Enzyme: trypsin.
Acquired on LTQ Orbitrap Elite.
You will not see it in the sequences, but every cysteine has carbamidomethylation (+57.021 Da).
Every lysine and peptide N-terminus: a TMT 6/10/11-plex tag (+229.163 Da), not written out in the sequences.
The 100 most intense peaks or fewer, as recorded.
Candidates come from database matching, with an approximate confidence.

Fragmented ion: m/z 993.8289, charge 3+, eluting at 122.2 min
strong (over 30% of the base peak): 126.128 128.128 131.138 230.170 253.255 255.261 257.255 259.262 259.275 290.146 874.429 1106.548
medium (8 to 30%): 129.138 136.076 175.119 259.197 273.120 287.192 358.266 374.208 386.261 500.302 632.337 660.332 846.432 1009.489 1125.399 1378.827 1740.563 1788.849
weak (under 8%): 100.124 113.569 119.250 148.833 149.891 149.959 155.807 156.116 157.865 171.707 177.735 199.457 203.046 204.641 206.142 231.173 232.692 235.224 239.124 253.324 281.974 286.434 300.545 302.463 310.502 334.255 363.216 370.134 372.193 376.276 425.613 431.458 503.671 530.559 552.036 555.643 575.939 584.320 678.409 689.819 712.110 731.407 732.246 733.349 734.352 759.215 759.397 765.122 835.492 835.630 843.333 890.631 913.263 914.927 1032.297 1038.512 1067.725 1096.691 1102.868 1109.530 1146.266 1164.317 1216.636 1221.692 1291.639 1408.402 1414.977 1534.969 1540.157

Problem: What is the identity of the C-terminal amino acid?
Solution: Arginine, i.e. R.

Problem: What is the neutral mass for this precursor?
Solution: Evaluating 3 × (m/z − 1.00728) gives 2978.465 Da.

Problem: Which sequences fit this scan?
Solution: GVNCVDYYSGGDKPYLISGADDR (0.99)

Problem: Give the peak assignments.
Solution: 175.119 = y1 | 290.146 = y2 | 733.349 = y7 | 846.432 = y8 | 1009.489 = y9 | 1106.548 = y10 | 287.192 = b1 | 386.261 = b2 | 500.302 = b3 | 660.332 = b4 | 759.397 = b5 | 874.429 = b6 | 273.120 = y2-NH3 | 259.197 = a1 | 358.266 = a2 | 632.337 = a4 | 731.407 = a5 | 374.208 = internal PYL | 136.076 = imm(Y) | 230.170 = cleaved tag | 126.128 = tag reporter | 128.128 = tag reporter | 129.138 = tag reporter | 131.138 = tag reporter | 231.173 = cleaved tag iso1 | 734.352 = y7 iso1

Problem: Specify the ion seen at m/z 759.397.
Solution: m/z 759.397 is assigned as b5, that is, the first 5 residues (GVNCV), charge 1+.